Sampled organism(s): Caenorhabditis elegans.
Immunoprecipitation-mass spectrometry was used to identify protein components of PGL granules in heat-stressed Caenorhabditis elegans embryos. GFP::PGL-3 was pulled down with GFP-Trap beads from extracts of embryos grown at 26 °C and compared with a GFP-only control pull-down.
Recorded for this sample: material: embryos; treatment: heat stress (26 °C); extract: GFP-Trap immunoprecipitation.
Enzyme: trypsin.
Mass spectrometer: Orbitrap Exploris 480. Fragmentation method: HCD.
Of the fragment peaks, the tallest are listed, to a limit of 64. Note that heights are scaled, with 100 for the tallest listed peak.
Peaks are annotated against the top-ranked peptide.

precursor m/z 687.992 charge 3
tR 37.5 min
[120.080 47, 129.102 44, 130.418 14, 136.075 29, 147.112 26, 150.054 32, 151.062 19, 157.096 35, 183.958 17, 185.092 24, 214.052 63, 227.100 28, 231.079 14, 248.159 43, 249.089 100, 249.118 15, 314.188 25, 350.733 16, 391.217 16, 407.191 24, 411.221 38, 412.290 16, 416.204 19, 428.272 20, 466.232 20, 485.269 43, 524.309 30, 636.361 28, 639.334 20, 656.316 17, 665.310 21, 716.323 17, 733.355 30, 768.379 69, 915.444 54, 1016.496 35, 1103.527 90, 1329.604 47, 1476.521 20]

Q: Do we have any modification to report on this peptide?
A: Yep: oxidation on M2.

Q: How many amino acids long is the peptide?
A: Residues: 17.

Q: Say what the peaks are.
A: 147.112: y1; 248.159: y2; 411.221: y3; 524.309: y4; 639.334: y5; 768.379: y6; 915.444: y7; 1016.496: y8; 1103.527: y9; 1329.604: y11; 665.310: y11++; 249.089: b2; 733.355: b6; 129.102: y1-H2O; 656.316: y11-H2O++; 185.092: b2-CH4SO; 231.079: b2-H2O; 716.323: b6-NH3; 407.191: b7-NH3++; 227.100: int PE; 485.269: int IEKN; 120.080: Imm-F; 136.075: Imm-Y

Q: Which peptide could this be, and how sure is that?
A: TM[+15.9949]IEKNPESTFEDIYTK
Est. probability: 99%

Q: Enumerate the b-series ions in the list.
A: b2 and b6.